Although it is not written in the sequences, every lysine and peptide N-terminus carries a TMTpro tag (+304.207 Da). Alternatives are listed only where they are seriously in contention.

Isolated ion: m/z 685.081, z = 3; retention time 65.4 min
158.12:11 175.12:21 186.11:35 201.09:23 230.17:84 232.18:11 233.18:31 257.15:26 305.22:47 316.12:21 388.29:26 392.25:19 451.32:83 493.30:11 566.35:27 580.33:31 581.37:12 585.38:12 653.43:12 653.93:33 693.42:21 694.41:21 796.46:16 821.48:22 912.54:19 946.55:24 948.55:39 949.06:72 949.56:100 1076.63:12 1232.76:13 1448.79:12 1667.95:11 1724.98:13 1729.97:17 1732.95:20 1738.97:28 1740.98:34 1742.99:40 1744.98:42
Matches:
1. STSIQSFKDK: confident, 99%
Modifications: only the fixed ones | Chemical formula: C73[13C]21H156N16[15N]6O27 | Calculated monoisotopic mass: 2052.2037 Da | Intensity explained: 24% | Bond coverage: 7 of 9 | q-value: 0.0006 | From protein: Plastin-3 (Pls3, Q99K51) | Protein's organism: Mus musculus | Neutral mass: 2052.221 Da | Order taken from the database: S6-K8
Peak assignments:
305.22	intact tag
392.25	b1
451.32	y1
493.30	b2
566.35	y2
580.33	b3
693.42	b4
821.48	b5
1232.76	y5

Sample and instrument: Sample organism: Mus musculus. Recorded for this sample: run type: fraction series; material: neocortex; fraction: basic pH fraction 20. The digesting enzyme was trypsin. Instrument: Orbitrap Exploris 480 (fragmentation by HCD).